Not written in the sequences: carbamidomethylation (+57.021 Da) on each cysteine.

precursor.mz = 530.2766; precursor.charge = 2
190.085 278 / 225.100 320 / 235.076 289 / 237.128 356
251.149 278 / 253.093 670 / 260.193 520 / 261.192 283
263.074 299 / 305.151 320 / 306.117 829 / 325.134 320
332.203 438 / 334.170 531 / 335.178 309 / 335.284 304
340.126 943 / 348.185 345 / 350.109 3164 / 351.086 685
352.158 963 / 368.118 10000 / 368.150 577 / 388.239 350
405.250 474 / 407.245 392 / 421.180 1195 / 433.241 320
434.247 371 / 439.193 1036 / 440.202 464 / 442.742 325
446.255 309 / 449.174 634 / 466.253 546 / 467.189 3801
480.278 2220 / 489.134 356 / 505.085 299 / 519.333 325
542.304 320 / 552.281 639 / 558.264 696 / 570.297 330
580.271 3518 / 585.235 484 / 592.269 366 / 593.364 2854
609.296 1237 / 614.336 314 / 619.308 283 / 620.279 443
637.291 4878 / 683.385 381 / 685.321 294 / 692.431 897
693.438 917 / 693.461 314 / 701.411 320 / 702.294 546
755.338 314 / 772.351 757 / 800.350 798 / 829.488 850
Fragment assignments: int DH at 253.093; y(2) at 260.193; a(3) at 340.126; b(3)-H2O at 350.109; int DHV at 352.158; b(3) at 368.118; y(3)-H2O at 405.250; int VIGY at 433.241; a(4) at 439.193; b(4)-H2O at 449.174; b(4) at 467.189; y(4) at 480.278; b(5) at 580.271; y(5) at 593.364; a(6) at 609.296; b(6) at 637.291; y(6) at 692.431; b(7) at 800.350; y(7) at 829.488
Shortlist: {"DDHVIGYLK": 0.99}
Modified residues: none; Elemental formula: C48H74N12O15; Monoisotopic mass: 1058.5397 Da; Error: -1.0 ppm; Intensity explained: 67%; Backbone bonds with an ion: 6 of 8; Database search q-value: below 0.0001; Observed mass: 1058.539 Da; Stretches of unproven order: L8-K9

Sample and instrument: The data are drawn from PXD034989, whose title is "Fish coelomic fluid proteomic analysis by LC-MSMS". The protease here was trypsin. Measurements were performed with timsTOF Pro as the instrument.